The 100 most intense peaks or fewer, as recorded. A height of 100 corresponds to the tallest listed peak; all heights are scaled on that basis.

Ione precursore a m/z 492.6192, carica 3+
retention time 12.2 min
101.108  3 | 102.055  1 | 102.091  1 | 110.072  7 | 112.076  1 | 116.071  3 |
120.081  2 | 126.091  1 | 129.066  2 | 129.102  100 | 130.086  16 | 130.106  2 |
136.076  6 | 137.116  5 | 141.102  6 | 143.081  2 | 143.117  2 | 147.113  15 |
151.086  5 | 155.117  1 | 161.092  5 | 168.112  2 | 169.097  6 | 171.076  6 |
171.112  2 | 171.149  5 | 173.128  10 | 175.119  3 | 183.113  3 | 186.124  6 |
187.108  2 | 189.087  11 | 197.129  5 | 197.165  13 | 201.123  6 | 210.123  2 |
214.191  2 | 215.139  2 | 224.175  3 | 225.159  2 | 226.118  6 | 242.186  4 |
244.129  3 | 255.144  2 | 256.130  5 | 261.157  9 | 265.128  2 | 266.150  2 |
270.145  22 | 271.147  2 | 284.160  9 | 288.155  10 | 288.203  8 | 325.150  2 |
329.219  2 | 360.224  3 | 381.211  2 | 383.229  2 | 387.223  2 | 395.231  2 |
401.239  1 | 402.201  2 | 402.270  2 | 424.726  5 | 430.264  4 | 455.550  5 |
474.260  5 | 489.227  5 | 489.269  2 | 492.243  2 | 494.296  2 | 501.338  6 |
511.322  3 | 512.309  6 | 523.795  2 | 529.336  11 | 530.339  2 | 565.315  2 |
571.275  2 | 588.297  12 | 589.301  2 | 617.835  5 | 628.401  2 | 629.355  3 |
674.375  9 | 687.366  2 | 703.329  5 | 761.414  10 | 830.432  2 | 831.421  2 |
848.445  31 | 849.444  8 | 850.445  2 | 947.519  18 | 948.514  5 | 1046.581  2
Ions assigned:
| m/z | ion |
|---|---|
| 147.113 | y1 +K |
| 261.157 | y2 +N |
| 360.224 | y3 +V |
| 489.269 | y4 +E |
| 674.375 | y5 +K(+57.02) |
| 761.414 | y6 +S |
| 381.211 | y6++ |
| 848.445 | y7 +S |
| 424.726 | y7++ |
| 947.519 | y8 +V |
| 474.260 | y8++ |
| 1046.581 | y9 +V |
| 523.795 | y9++ |
| 617.835 | y11++ +ST |
| 242.186 | b2 +KI |
| 329.219 | b3 +S |
| 430.264 | b4 +T |
| 529.336 | b5 +V |
| 628.401 | b6 +V |
| 494.296 | b9++ +SSK(+57.02) |
| 129.102 | y1-H2O |
| 130.086 | y1-NH3 |
| 244.129 | y2-NH3 |
| 830.432 | y7-H2O |
| 831.421 | y7-NH3 |
| 565.315 | y10-H2O++ |
| 224.175 | b2-H2O |
| 225.159 | b2-NH3 |
| 511.322 | b5-H2O |
| 512.309 | b5-NH3 |
| 101.108 | a1 |
| 214.191 | a2 |
| 402.270 | a4 |
| 501.338 | a5 |
| 270.145 | int. STV-H2O |
| 288.155 | int. STV |
| 387.223 | int. STVV |
| 401.239 | int. ISTV |
| 489.227 | int. SSK(+57.02)E |
| 102.055 | immonium E |
| 130.106 | y1-H2O 13C |
| 271.147 | int. STV-H2O 13C |
| 530.339 | b5 13C |
| 849.444 | y7 13C |
| 850.445 | y7 13C2 |
| 948.514 | y8 13C |
Likeliest peptide: KISTVVSSK(+57.02)EVNK [moderate]

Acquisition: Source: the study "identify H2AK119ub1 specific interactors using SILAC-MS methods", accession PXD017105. Sample organism: Homo sapiens. The study seeks nuclear proteins that bind specifically to nucleosomes carrying H2A lysine 119 monoubiquitination. Immobilised unmodified H2A or H2AK119ub1 mononucleosomes were incubated with SILAC light or heavy 293T nuclear extracts, and the pull-downs were combined and analysed in forward and label-swapped reverse experiments, each in duplicate. Recorded for this sample: strain: HEK293T; material: nuclear extract pull-down; extract: mononucleosome pull-down, in-gel digest; bait: H2AK119ub1 mononucleosome and unmodified H2A mononucleosome mixed. Proteins were proteolysed with trypsin. Note that the data were acquired on Q Exactive with HCD fragmentation.